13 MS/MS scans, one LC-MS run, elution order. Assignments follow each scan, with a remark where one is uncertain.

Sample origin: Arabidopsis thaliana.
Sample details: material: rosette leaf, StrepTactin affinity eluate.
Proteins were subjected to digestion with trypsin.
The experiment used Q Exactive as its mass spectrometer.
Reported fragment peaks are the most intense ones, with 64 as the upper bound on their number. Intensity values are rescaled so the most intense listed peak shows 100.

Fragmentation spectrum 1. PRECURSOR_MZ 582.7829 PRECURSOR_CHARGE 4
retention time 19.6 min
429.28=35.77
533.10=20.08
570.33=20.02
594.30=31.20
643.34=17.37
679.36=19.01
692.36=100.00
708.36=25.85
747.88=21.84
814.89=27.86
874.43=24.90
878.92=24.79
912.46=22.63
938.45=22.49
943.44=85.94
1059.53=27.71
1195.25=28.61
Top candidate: TIEVEEDEPVKEGEEGEPK[Carbamidomethyl]K 35%
Peak labels:
y3: 429.28
y10++: 594.30
y12++: 692.36
y13-H2O++: 747.88
y15++: 878.92
y16++: 943.44

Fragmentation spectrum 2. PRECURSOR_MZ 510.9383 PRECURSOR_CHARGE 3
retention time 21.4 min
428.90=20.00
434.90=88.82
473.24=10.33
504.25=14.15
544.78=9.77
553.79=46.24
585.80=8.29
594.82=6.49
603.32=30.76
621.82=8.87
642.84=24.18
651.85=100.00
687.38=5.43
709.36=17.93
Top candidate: LDPVVGRQPQIER and an aluminium ion in place of three protons (+23.958 Da), position not fixed by the fragments 40%
Peak labels:
y11+++: 434.90
y12+++: 473.24
y8++: 504.25
y9-H2O++: 544.78
y9++: 553.79
y10++: 603.32
y11-H2O++: 642.84
y11++: 651.85
y12++: 709.36

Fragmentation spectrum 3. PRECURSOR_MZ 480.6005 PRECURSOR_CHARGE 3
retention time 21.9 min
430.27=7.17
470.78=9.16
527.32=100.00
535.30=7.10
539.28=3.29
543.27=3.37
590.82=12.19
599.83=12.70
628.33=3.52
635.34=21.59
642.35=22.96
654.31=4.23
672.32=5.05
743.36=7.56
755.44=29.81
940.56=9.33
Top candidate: IAGITALDTREKK with an aluminium ion in place of three protons (+23.958 Da); the site is not settled 30%
Peak labels:
b6: 527.32
y9++: 543.27
y10-H2O++: 590.82
y10++: 599.83
y11++: 628.33
b8: 755.44

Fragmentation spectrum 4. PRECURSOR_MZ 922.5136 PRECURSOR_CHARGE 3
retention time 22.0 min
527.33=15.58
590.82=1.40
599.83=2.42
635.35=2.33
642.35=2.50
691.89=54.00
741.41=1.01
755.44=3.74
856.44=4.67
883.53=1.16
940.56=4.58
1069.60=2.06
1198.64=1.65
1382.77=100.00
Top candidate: IADGKIESATAVLLHSLAYLPRAAQR as its M+1 isotope 60%
Peak labels:
b13++: 635.35
b14++: 691.89
y17++: 940.56
b14: 1382.77

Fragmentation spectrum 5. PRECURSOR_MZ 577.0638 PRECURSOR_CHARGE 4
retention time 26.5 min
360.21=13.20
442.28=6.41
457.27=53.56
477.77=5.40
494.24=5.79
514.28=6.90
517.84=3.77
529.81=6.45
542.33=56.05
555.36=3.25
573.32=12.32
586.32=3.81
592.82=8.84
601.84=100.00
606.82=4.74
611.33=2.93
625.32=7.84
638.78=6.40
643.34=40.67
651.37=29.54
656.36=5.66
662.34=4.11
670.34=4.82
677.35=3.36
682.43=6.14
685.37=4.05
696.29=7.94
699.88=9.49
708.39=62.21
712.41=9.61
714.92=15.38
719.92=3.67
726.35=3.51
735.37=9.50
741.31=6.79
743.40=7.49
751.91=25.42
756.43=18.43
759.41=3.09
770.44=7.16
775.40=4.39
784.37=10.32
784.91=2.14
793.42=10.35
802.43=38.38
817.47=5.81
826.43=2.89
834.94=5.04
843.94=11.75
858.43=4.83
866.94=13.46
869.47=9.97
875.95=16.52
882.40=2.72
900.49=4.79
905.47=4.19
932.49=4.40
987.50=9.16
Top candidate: NTLLIM[Oxidation]TSNVGSSVIEK[Carbamidomethyl]GGRR 50%; NTLLIM[Oxidation]TSNVGSSVIE[Carbamidomethyl]KGGRR 20%
The doubt is over which residue is modified.
Peak labels (best match):
y9++: 529.81
b5: 555.36
y10++: 573.32
y11-H2O++: 592.82
y11++: 601.84
y12++: 651.37
b6-NH3: 685.37
y13-NH3++: 699.88
y13++: 708.39
y14-NH3++: 743.40
y14++: 751.91
y15-H2O++: 793.42
y15++: 802.43
y16-H2O++: 866.94
y16++: 875.95
y17-CH4SO++: 900.49
y17++: 932.49
b9-NH3: 987.50

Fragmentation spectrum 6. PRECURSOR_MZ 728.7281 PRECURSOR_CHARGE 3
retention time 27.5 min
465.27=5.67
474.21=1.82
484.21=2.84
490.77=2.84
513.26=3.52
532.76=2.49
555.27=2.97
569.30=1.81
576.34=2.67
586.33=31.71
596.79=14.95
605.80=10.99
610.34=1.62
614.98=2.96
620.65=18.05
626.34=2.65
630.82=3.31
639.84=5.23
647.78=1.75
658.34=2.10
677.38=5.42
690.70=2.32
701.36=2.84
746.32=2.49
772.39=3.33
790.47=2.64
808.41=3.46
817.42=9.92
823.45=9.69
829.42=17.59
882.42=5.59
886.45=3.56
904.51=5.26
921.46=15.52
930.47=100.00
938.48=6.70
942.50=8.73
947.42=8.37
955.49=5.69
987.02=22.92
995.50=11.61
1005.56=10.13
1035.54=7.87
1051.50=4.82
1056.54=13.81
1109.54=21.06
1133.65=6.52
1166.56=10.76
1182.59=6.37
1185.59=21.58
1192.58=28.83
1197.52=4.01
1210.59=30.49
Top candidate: LPLPEEQNEKTNLTSLSAAK as its M+1 isotope 99%
Elemental formula: C94H159N25O34; Share of listed intensity explained: 40%; Stretches of unproven order: P4-E5, E6-N8, S15-K20
Peak labels:
y6: 576.34
y17+++: 620.65
y18+++: 658.34
y7: 677.38
y19+++: 690.70
y8: 790.47
y15-H2O++: 808.41
y15++: 817.42
y9: 904.51
b8: 921.46
y17++: 930.47
y18++: 987.02
y10: 1005.56
y19++: 1035.54
y11: 1133.65

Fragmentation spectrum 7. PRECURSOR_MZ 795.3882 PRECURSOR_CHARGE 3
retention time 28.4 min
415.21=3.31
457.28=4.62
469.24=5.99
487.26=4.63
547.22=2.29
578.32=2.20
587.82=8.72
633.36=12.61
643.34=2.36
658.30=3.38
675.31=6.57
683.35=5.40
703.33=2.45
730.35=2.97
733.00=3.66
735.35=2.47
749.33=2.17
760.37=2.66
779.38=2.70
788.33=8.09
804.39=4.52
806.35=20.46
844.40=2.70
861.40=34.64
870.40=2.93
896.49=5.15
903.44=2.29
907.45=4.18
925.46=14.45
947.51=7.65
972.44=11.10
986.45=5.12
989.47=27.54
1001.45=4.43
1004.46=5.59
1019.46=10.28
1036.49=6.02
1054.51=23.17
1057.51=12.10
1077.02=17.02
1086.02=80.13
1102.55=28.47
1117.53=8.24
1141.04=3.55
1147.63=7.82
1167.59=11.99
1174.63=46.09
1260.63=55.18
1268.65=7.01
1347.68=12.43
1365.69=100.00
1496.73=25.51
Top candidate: NVGGGSSSNKMPTLEEYGTNLTK 90%
Elemental formula: C99H162N28O38S; Share of listed intensity explained: 50%; Species: Arabidopsis thaliana; Stretches of unproven order: N1-V2, G4-K10, E16-Y17, G18-K23
Peak labels:
y4-H2O: 457.28
y6: 633.36
y12++: 683.35
b15++: 730.35
y8-H2O: 907.45
y8: 925.46
b11-H2O: 1001.45
b11: 1019.46
y9: 1054.51
y20++: 1057.51
y21-H2O++: 1077.02
y21++: 1086.02
y10: 1167.59
y11: 1268.65
y12-H2O: 1347.68
y12: 1365.69
y13: 1496.73

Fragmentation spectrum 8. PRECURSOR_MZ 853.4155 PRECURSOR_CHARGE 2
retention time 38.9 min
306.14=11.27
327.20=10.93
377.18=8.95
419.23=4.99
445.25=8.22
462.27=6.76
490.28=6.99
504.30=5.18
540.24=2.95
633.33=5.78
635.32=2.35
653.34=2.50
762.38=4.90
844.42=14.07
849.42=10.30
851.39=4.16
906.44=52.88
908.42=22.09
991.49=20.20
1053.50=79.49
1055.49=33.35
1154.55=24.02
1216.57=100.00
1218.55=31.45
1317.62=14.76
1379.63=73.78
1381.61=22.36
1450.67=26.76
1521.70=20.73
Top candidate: ALAAYYFGSEE[Methyl]AMIR 60%; ALAAYYFGSEEAMIR[Methyl] 20%
The doubt is over which residue is modified.
Peak labels (best match):
int AAY: 306.14
b4: 327.20
int LAAY: 419.23
y4: 490.28
y5: 633.33
b6-H2O: 635.32
b6: 653.34
y6: 762.38
precursor-H2O++: 844.42
y7: 849.42
y8: 906.44
y9: 1053.50
b10-H2O: 1055.49
b11: 1216.57
y11: 1379.63
y12: 1450.67
y13: 1521.70

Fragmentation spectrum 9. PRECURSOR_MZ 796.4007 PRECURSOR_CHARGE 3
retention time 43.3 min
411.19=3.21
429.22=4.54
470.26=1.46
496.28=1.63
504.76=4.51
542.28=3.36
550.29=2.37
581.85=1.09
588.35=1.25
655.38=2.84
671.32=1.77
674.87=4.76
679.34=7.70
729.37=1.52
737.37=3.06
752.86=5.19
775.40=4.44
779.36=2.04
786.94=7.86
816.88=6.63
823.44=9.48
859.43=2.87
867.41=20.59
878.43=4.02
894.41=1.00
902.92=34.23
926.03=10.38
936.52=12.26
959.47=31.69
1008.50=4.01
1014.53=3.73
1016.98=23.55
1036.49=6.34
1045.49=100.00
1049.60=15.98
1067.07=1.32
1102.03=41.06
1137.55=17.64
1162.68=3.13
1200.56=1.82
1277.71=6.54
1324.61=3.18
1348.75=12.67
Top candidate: LAIGDLATQYFADR[Methyl]DIFC[Carbamidomethyl]AGR 60%; LAIGDLATQYFADRDIFC[Carbamidomethyl]AGR[Methyl] 20%; LAIGDLATQYFADRD[Methyl]IFC[Carbamidomethyl]AGR 10%
The doubt is over which residue is modified.
Species: Arabidopsis thaliana
Peak labels (best match):
y7-NH3++: 411.19
b5: 470.26
y8++: 504.76
y11++: 671.32
y12++: 752.86
b14++: 775.40
y13++: 816.88
y14++: 867.41
y15-NH3++: 894.41
y15++: 902.92
y16++: 959.47
y8: 1008.50
y17++: 1016.98
y18-H2O++: 1036.49
y18++: 1045.49
y19++: 1102.03
y20++: 1137.55
y11-NH3: 1324.61

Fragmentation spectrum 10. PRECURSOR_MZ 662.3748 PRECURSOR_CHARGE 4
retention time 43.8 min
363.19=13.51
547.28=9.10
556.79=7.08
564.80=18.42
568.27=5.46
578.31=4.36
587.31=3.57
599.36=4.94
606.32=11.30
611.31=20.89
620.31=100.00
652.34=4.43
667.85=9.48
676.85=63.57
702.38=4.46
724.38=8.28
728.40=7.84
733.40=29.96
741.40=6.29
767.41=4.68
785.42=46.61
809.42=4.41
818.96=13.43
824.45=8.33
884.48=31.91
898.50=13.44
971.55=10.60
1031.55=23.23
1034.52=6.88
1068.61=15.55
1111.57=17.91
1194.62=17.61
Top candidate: RLGHNFVGTEQILLGLIGEGT[Dehydrated]GIAAK 55%; RLGHNFVGTEQILLGLIGE[Dehydrated]GTGIAAK 25%
The doubt is over which residue is modified.
Peak labels (best match):
b6++: 363.19
b10-H2O++: 547.28
b5: 578.31
y7: 599.36
b11-H2O++: 611.31
b11++: 620.31
b12-H2O++: 667.85
b12++: 676.85
b20+++: 702.38
b13-H2O++: 724.38
y8: 728.40
b13++: 733.40
y9-H2O: 767.41
y9: 785.42
b7: 824.45
y10: 898.50
y12: 1068.61
b10: 1111.57

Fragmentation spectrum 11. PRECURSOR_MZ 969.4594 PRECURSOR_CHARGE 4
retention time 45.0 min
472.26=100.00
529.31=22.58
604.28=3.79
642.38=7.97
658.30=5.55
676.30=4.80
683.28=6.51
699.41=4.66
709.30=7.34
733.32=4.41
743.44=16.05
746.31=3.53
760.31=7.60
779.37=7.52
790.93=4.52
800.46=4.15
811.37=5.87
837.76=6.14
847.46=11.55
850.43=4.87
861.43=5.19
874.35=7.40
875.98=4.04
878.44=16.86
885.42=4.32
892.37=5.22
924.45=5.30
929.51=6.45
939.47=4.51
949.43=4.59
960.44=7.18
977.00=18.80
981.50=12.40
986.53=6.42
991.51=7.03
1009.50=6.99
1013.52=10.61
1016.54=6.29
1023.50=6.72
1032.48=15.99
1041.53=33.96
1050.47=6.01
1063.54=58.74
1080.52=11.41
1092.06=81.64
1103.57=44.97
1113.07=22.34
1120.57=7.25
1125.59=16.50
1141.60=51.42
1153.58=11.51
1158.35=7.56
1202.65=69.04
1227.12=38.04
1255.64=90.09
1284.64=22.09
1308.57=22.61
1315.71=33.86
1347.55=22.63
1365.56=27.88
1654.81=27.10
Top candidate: EMSKAESETGEEGPMVTESD[Carbamidomethyl]IQHIVSSWTGIPVEK 15%; EMSKAESETGEEGPMVTESDIQH[Carbamidomethyl]IVSSWTGIPVEK 15%
The doubt is over which residue is modified.
Peak labels (best match):
y6: 642.38
b6-H2O: 658.30
b6: 676.30
b13++: 683.28
y7: 743.44
b7-NH3: 746.31
y14++: 790.93
y15++: 847.46
b8-H2O: 874.35
b8: 892.37
y8: 929.51
y17++: 977.00
y9: 1016.54
y18++: 1041.53
y19++: 1092.06
y10: 1103.57
y20++: 1141.60
y11: 1202.65
y22++: 1255.64
y12: 1315.71
b13-H2O: 1347.55
b13: 1365.56

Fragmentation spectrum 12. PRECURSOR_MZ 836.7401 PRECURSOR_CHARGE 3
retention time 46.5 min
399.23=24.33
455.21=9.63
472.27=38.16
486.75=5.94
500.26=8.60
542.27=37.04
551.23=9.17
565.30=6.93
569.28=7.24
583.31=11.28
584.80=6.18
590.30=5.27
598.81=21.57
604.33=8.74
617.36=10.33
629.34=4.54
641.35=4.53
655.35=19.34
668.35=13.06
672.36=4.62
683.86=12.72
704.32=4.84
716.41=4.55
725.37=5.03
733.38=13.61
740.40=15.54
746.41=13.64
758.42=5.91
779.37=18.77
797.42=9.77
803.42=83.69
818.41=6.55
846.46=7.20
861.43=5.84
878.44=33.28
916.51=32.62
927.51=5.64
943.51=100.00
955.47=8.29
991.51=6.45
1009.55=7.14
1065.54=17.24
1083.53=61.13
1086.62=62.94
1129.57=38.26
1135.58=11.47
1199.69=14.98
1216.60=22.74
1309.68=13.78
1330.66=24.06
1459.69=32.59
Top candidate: S[Formyl]ALVTTAYDVENSGEPIEDLATGK 20%; [Formyl]-SALVTTAYDVENSGEPIEDLATGK 10%
The doubt is over which residue is modified.
Peak labels (best match):
b4: 399.23
int PIED: 455.21
y5-NH3: 472.27
b5: 500.26
y11++: 565.30
b6-H2O: 583.31
y6: 604.33
b7: 672.36
y7: 733.38
y8: 846.46
y9: 943.51
y11: 1129.57
y12: 1216.60
y13: 1330.66
y14: 1459.69

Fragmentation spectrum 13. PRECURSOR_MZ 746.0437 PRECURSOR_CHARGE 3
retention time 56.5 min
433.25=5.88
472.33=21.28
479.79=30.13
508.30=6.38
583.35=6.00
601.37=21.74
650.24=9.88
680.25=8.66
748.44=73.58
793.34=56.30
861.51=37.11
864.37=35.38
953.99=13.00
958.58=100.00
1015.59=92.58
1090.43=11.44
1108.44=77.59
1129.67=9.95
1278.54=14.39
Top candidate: AGLSPDDLAEDLGPLFEAIIR + an aluminium ion in place of three protons (+23.958 Da) (site open) 90%
Peak labels:
y4: 472.33
y8++: 479.79
y9++: 508.30
y5-H2O: 583.35
y5: 601.37
b7: 680.25
y6: 748.44
b8: 793.34
y7: 861.51
b9: 864.37
y8: 958.58
y9: 1015.59
b11-H2O: 1090.43
b11: 1108.44
b13: 1278.54